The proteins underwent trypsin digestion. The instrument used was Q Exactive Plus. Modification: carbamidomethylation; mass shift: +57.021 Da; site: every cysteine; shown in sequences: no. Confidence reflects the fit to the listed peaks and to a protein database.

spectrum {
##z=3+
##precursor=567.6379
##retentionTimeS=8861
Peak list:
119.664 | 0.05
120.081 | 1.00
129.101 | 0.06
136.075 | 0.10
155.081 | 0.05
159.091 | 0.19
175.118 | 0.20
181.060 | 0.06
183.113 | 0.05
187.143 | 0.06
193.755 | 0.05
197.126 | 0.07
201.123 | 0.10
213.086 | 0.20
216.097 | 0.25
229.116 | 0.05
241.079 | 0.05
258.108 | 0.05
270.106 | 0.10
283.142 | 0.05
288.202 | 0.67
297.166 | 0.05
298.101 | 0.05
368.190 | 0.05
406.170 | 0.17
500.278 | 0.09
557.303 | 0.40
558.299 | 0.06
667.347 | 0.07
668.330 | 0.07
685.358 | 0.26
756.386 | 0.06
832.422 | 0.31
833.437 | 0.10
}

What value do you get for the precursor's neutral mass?
(m/z − 1.00728) × 3 = 1699.892 Da.

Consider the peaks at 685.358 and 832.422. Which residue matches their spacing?
The difference is 147.064, which corresponds to phenylalanine (F), residue mass 147.068.

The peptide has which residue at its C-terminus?
Arginine, written R.

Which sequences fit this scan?
SQLGLQELFQGPDLR (almost certain)

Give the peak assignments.
120.081: Imm-F, 155.081: internal-GP, 175.118: y1, 201.123: internal-DL-CO, 213.086: internal-PD, 216.097: b2, 229.116: internal-DL, 258.108: internal-QE, 270.106: internal-GPD, 288.202: y2, 368.190: b4-H2O, 500.278: y4, 557.303: y5, 667.347: y6-H2O, 668.330: y6-NH3, 685.358: y6, 756.386: b7, 832.422: y7

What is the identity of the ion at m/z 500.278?
m/z 500.278, ion y4, the last 4 residues (PDLR), charge 1+.

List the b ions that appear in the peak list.
b2 and b7.